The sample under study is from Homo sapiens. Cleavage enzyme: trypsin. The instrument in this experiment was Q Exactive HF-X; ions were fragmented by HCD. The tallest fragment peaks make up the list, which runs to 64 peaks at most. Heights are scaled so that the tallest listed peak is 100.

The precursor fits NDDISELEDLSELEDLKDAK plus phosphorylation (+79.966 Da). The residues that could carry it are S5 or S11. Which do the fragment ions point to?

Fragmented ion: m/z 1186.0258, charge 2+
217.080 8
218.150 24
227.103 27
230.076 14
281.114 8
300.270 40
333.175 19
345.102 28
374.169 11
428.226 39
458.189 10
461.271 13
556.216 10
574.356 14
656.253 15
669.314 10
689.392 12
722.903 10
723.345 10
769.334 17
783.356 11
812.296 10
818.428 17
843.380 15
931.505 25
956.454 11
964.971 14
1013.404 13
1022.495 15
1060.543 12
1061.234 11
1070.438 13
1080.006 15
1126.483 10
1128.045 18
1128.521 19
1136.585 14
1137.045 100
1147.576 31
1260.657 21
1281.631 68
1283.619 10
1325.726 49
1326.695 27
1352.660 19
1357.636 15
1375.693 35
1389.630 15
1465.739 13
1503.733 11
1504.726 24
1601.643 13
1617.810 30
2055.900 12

For y10 at 1147.576, y12 at 1375.693 and y14 at 1617.810, S5 gives a match and placement on S11 gives none. NDDIS[+79.9663]ELEDLSELEDLKDAK, modified at S5.

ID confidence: very high, 99%
Labelled peaks:
217.080 int(SE)
218.150 y2
230.076 b2
333.175 y3
345.102 b3
458.189 b4
461.271 y4
574.356 y5
656.253 b6-H3PO4
689.392 y6
769.334 b7-H3PO4
818.428 y7
931.505 y8
964.971 y17-H3PO4++
1013.404 b9-H3PO4
1022.495 y18-H3PO4++
1060.543 y9
1080.006 y19-H3PO4++
1126.483 b10-H3PO4
1137.045 prec-H3PO4++
1147.576 y10
1260.657 y11
1375.693 y12
1504.726 y13
1617.810 y14
2055.900 b18-H3PO4